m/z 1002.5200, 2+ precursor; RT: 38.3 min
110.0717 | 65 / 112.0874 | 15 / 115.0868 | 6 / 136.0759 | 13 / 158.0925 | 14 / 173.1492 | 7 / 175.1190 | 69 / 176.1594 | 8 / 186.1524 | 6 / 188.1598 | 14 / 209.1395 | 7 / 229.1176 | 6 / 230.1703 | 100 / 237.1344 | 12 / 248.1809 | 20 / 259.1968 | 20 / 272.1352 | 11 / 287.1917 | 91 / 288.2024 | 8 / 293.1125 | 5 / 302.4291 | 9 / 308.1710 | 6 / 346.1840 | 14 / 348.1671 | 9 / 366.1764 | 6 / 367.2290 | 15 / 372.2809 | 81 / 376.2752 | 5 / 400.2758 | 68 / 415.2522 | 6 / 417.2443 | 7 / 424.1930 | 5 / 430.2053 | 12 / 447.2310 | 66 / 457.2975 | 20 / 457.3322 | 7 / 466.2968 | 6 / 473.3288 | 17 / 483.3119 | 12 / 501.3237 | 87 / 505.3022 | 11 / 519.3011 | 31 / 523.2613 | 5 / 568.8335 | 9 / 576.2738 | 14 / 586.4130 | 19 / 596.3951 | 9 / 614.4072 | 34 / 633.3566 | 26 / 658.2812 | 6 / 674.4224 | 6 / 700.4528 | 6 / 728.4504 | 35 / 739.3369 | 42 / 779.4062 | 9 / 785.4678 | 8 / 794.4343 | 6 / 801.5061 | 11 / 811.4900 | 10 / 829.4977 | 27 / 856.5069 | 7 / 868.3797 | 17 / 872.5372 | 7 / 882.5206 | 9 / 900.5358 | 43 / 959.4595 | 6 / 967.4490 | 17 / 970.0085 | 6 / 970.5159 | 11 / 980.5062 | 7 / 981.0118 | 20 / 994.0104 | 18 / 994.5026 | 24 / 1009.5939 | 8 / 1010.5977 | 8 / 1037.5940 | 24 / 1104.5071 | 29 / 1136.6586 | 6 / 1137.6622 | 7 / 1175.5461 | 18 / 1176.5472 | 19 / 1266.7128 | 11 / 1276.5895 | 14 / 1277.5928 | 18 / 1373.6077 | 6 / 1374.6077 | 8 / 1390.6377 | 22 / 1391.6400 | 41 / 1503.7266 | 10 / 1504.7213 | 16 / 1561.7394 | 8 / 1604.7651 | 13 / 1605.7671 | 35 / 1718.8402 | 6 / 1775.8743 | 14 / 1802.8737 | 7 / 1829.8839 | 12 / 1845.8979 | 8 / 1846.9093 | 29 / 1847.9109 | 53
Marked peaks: y1 +R 175.12, y3 +GN 346.18, y4 +T 447.23, y5 +E 576.27, y6 +Y 739.34, y7 +E 868.38, y8 +V 967.45, y9 +H 1104.51, y10 +A 1175.55, y11 +T 1276.59, y12 +N 1390.64, y13 +I 1503.73, y14 +T 1604.77, b1 +[TMT6plex]-G 287.19, b2 +I 400.28, b3 +T 501.32, b4 +I 614.41, b5 +N 728.45, b6 +T 829.50, b7 +A 900.54, b8 +H 1037.59, b8^2+ 519.30, b9 +V 1136.66, b9^2+ 568.83, b10^2+ +E 633.36, b12^2+ +YE 779.41, y1-NH3 158.09, y2-NH3 272.14, y4-NH3 430.21, y12-NH3 1373.61, b3-H2O 483.31, b4-H2O 596.40, b6-H2O 811.49, b7-H2O 882.52, a1 259.20, a2 372.28, a3 473.33, a4 586.41, a5 700.45, a6 801.51, a7 872.54, a8 1009.59, p-NH3^2+ 994.01, internal-HV-CO 209.14, internal-VE 229.12, internal-HV 237.13, internal-EY 293.11, internal-AHV 308.17, internal-HVE-H2O 348.17, internal-HVE 366.18, internal-NTAH 424.19, Imm-H 110.07, Imm-R-NH3 112.09, Imm-Y 136.08, cleaved tag 230.17, a8 iso1 1010.60, b9 iso1 1137.66, y10 iso1 1176.55, y11 iso1 1277.59, y12-NH3 iso1 1374.61, y13 iso1 1504.72
Likeliest peptide: [TMT6plex]-GITINTAHVEYETGNR (99%)
PTMs: a TMT 6/10/11-plex tag on the N-terminus; Elemental formula: C83[13C]4H139N24[15N]O29; Monoisotopic mass: 2003.0275 Da; Mass error: -1.0 ppm; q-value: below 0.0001; Protein match: Elongation factor Tu (tuf, P33171); Residues: 60-75; Neutral mass: 2003.025 Da

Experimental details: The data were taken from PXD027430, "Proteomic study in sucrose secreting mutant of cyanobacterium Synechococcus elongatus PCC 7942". The material is from Synechococcus elongatus PCC 7942 = FACHB-805. Experimental condition: strain: PCC 7942. Protein digestion was performed with trypsin. Measured on Q Exactive HF.